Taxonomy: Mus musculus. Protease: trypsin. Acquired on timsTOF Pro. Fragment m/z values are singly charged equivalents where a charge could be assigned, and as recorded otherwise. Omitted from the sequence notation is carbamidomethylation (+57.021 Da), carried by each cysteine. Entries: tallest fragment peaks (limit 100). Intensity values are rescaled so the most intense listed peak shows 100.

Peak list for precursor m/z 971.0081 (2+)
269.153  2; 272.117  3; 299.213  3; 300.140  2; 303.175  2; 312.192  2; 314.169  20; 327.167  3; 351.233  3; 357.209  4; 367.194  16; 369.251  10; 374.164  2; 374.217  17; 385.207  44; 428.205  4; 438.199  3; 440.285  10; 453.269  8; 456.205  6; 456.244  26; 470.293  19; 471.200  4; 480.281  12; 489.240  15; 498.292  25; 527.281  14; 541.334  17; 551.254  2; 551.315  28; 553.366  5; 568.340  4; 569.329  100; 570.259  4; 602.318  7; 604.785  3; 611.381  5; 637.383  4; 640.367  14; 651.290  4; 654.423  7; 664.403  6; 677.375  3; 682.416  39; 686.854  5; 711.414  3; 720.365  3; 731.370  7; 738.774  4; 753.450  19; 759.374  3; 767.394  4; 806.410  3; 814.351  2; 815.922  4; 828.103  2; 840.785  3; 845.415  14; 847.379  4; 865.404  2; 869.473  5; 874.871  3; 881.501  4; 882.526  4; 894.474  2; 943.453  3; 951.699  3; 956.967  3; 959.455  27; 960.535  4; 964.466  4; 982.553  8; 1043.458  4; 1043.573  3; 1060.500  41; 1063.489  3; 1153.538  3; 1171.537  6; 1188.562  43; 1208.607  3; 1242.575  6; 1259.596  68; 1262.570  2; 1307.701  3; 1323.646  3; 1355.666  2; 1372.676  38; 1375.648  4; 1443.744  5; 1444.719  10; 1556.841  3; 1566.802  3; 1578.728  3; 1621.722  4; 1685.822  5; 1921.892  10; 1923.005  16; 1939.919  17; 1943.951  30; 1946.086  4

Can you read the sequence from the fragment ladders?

With a charge of 2+, the precursor at m/z 971.0081 amounts to 1940.002 Da as a neutral molecule.

With water plus a proton (19.018) as the starting point, the y ladder from the C-terminus reads:
y2 303.175: +284.157 = possibly Q + R
y3 374.217: +71.042 = A
y4 489.240: +115.023 = D
y5 602.318: +113.078 = L/I
y6 731.370: +129.052 = E
y7 845.415: +114.045 = N
y8 959.455: +114.040 = N
y9 1060.500: +101.045 = T
y10 1188.562: +128.062 = Q
y11 1259.596: +71.034 = A
y12 1372.676: +113.080 = L/I
Gap between the last y ion and the whole peptide (MH+): 568.33 = residues left unassigned

b-ion series, N-terminus onward, starting at 1.007 (a proton):
b ion 314.169: +313.162 = residues left unassigned
b ion 385.207: +71.038 = A
b ion 498.292: +113.085 = L/I
b ion 569.329: +71.037 = A
b ion 682.416: +113.087 = L/I
b ion 753.450: +71.034 = A
b ion 881.501: +128.051 = Q
b ion 982.553: +101.052 = T

From these steps alone: [gap 313.162]ALALAQTNNELDA[gap 284.157]. L = Leu or Ile.

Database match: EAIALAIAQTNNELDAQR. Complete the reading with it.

The gap of 313.162 is EAI, calculated 313.164.
The gap of 284.157 is QR, calculated 284.160.
The whole peptide comes to 1939.996 Da, against 1940.002 measured.

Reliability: 0.99
Ions assigned: 303.175 is y2+, 374.217 is y3+, 489.240 is y4+, 602.318 is y5+, 731.370 is y6+, 845.415 is y7+, 959.455 is y8+, 1060.500 is y9+, 1188.562 is y10+, 1259.596 is y11+, 1372.676 is y12+, 686.854 is y12++, 1443.744 is y13+, 314.169 is b3+, 385.207 is b4+, 498.292 is b5+, 569.329 is b6+, 682.416 is b7+, 753.450 is b8+, 881.501 is b9+, 982.553 is b10+, 1043.458 is y9-NH3+, 1171.537 is y10-NH3+, 1242.575 is y11-NH3+, 1355.666 is y12-NH3+, 367.194 is b4-H2O+, 480.281 is b5-H2O+, 551.315 is b6-H2O+, 664.403 is b7-H2O+, 541.334 is a6+, 654.423 is a7+, 369.251 is int(AIAL)